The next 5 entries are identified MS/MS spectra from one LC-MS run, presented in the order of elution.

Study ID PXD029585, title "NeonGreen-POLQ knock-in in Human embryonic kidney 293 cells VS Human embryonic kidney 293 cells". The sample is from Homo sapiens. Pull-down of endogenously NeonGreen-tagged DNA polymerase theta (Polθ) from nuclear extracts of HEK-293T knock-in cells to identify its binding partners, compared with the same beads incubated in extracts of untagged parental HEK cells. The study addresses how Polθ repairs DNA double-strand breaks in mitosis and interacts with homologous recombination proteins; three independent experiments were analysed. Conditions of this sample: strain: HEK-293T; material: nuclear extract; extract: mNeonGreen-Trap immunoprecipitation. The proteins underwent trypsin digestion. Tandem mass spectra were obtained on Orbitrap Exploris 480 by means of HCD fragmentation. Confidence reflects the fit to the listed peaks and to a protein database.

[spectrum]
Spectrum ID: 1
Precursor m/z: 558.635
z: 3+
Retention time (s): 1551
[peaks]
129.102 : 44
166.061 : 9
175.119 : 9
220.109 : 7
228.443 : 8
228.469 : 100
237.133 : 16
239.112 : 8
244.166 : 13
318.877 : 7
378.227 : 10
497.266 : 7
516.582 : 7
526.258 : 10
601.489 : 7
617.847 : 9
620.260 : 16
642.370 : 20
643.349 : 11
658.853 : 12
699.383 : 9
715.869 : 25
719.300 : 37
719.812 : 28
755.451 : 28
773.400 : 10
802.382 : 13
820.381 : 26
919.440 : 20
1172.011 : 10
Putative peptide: SSSRSDLSVIQRNPK
Match probability: 90%
Other contenders: none close
Matched intensity: 42%
Residues the ladder does not order: S1-D6, L7-S8, Q11-R12, P14-K15
Fragment annotation:
244.166,y2
642.370,y5
755.451,y6
378.227,y6(2+)
620.260,b6
820.381,b8
919.440,b9
658.853,b12(2+)
715.869,b13(2+)
129.102,y1-18
802.382,b8-18

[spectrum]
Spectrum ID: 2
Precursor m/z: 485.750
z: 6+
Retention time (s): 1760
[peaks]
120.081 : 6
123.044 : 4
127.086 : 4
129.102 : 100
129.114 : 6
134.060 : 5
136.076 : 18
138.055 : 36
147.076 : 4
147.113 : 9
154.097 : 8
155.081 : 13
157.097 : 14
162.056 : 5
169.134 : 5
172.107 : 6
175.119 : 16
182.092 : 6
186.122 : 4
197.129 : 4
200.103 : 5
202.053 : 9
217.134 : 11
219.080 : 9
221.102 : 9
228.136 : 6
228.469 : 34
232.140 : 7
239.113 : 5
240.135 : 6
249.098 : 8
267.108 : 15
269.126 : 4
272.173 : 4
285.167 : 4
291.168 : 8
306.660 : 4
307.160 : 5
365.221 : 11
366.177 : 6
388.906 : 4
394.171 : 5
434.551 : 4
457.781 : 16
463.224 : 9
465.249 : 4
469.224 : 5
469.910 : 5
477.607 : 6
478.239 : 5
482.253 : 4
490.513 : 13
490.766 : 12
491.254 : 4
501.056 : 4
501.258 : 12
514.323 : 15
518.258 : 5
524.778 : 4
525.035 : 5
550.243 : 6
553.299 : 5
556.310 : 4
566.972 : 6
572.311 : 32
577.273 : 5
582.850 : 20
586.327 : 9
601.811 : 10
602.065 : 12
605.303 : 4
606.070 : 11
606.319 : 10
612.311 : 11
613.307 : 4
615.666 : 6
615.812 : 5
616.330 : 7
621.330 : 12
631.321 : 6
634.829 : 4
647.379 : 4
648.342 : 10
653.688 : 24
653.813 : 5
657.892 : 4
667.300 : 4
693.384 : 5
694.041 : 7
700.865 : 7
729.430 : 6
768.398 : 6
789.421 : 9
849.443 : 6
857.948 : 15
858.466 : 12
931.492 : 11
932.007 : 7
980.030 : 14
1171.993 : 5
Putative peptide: GVAM(+15.99)NPVEHPFGGGNHQHIGKPSTIRR
Match probability: 90%
Other contenders: none close
Matched intensity: 37%
Residues the ladder does not order: G1-V2, M4-H9, G13-Q17, G20-K21, P22-R26
Fragment annotation:
175.119,y1
729.430,y6
365.221,y6(2+)
457.781,y8(2+)
514.323,y9(2+)
582.850,y10(2+)
388.906,y10(3+)
553.299,y15(3+)
857.948,y16(2+)
572.311,y16(3+)
931.492,y17(2+)
621.330,y17(3+)
980.030,y18(2+)
653.688,y18(3+)
157.097,b2
228.136,b3
849.443,y16-17(2+)
129.102,a2
366.177,VEH internal
120.081,immonium F
129.114,immonium R

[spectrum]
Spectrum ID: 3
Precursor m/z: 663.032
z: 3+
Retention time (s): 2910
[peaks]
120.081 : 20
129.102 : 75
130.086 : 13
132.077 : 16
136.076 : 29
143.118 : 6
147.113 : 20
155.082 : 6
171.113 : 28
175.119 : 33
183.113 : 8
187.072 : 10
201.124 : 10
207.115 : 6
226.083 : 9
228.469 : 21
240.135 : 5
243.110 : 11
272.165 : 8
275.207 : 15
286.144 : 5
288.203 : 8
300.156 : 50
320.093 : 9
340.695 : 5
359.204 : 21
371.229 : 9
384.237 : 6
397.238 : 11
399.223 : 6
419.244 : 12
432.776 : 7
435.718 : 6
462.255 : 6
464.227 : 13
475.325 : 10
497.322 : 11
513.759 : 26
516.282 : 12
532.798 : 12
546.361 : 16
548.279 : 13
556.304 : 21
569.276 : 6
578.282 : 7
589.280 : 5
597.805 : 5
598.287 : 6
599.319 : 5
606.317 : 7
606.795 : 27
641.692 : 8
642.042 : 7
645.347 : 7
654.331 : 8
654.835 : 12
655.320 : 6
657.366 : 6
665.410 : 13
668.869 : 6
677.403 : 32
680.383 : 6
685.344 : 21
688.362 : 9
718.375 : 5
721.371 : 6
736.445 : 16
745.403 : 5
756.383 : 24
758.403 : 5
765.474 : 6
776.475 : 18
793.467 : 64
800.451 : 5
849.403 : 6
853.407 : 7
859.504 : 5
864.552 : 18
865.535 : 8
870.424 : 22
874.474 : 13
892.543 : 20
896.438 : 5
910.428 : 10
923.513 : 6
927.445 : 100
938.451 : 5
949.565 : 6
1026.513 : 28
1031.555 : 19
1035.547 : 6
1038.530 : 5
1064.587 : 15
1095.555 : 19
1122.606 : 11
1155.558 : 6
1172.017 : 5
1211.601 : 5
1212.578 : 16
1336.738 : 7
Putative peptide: LNRLPAAGVGDM(+15.99)VMATVKK
Match probability: 99%
Other contenders: none close
Matched intensity: 37%
Residues the ladder does not order: L1-R3, P5-A6, T16-V17
Fragment annotation:
147.113,y1
275.207,y2
475.325,y4
546.361,y5
677.403,y6
776.475,y7
923.513,y8
462.255,y8(2+)
1038.530,y9
1095.555,y10
548.279,y10(2+)
597.805,y11(2+)
384.237,b3
497.322,b4
665.410,b6
736.445,b7
793.467,b8
397.238,b8(2+)
892.543,b9
949.565,b10
1064.587,b11
532.798,b11(2+)
606.317,b12(2+)
721.371,b14(2+)
129.102,y1-18
130.086,y1-17
859.504,y8-64
1031.555,y10-64
516.282,y10-64(2+)
688.362,y14-18(2+)
765.474,a8
657.366,parent-17(3+)
240.135,PAA internal
320.093,GDM(+15.99) internal

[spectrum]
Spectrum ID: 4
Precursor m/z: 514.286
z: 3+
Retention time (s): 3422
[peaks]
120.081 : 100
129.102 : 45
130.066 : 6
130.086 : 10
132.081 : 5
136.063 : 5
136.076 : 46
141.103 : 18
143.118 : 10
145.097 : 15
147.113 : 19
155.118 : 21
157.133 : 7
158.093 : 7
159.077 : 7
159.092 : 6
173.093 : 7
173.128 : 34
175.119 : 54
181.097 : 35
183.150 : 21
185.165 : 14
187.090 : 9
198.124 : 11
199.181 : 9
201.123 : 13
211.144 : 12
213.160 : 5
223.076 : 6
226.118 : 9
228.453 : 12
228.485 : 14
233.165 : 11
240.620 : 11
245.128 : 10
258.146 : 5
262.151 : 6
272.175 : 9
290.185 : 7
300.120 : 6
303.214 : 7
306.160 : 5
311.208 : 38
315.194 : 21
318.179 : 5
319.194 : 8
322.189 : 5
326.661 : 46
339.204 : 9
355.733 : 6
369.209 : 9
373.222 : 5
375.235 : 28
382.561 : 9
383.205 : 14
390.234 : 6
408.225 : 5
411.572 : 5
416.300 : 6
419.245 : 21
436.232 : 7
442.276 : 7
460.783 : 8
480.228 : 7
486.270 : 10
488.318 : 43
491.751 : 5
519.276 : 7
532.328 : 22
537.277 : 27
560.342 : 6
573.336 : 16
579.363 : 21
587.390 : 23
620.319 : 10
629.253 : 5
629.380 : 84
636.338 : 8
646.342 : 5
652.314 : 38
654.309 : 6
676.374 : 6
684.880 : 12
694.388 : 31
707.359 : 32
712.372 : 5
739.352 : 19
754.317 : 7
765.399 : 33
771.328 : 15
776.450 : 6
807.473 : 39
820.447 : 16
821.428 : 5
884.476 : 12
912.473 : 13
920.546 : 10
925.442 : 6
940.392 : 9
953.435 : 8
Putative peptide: TAHRADLFPILMR
Match probability: 99%
Other contenders: none close
Matched intensity: 34%
Residues the ladder does not order: T1-A2, H3-D6
Fragment annotation:
175.119,y1
306.160,y2
419.245,y3
532.328,y4
629.380,y5
315.194,y5(2+)
776.450,y6
684.880,y11(2+)
173.093,b2
652.314,b6
326.661,b6(2+)
765.399,b7
383.205,b7(2+)
912.473,b8
158.093,y1-17
676.374,y11-17(2+)
519.276,b5-18
145.097,a2
884.476,a8
120.081,immonium F

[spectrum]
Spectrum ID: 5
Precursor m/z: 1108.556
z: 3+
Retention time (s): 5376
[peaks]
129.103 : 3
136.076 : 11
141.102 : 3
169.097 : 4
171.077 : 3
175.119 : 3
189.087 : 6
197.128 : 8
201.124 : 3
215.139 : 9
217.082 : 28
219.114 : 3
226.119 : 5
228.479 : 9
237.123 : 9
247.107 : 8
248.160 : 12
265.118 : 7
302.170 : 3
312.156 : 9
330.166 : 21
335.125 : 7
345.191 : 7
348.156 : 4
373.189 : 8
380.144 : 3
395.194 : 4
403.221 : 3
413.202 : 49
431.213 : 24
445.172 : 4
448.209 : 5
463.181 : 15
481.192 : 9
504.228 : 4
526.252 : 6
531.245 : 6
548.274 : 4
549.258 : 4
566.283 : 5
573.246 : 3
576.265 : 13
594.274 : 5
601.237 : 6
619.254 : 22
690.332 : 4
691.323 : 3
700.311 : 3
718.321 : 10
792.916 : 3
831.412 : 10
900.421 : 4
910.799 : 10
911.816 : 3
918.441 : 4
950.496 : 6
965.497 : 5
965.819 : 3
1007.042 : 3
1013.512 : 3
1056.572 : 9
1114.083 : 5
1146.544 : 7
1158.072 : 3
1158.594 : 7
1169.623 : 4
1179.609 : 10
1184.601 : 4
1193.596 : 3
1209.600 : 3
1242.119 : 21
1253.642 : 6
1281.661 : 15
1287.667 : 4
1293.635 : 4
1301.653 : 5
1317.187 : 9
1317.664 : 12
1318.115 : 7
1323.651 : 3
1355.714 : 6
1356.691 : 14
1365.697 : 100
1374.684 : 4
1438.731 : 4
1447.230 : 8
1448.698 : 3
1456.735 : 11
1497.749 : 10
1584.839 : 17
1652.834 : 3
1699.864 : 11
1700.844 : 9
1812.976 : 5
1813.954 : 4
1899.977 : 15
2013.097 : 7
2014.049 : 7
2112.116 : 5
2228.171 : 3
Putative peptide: TDITYPAGFMDVISIDKTGENFRLIYDTK
Match probability: 99%
Other contenders: none close
Matched intensity: 68%
Residues the ladder does not order: T1-D2, G8-F9, N21-I25, Y26-D27, T28-K29
Fragment annotation:
248.160,y2
526.252,y4
1169.623,y9
1355.714,y11
1456.735,y12
1584.839,y13
792.916,y13(2+)
1699.864,y14
1812.976,y15
1899.977,y16
950.496,y16(2+)
2013.097,y17
1007.042,y17(2+)
2112.116,y18
1056.572,y18(2+)
1114.083,y19(2+)
1179.609,y20(2+)
1281.661,y22(2+)
1317.187,y23(2+)
1365.697,y24(2+)
1447.230,y25(2+)
1497.749,y26(2+)
217.082,b2
330.166,b3
431.213,b4
594.274,b5
691.323,b6
1013.512,b19(2+)
129.103,y1-18
1438.731,y12-18
1356.691,y24-18(2+)
312.156,b3-18
413.202,b4-18
576.265,b5-18
189.087,a2
302.170,a3
403.221,a4
566.283,a5
141.102,PA-28 internal
169.097,PA internal
197.128,IT-18 internal
201.124,IS internal
215.139,IT internal
226.119,PAG internal
237.123,TY-28 internal
247.107,TY-18 internal
265.118,TY internal
373.189,PAGF internal
380.144,YDT internal
504.228,PAGFM internal
619.254,PAGFMD internal
136.076,immonium Y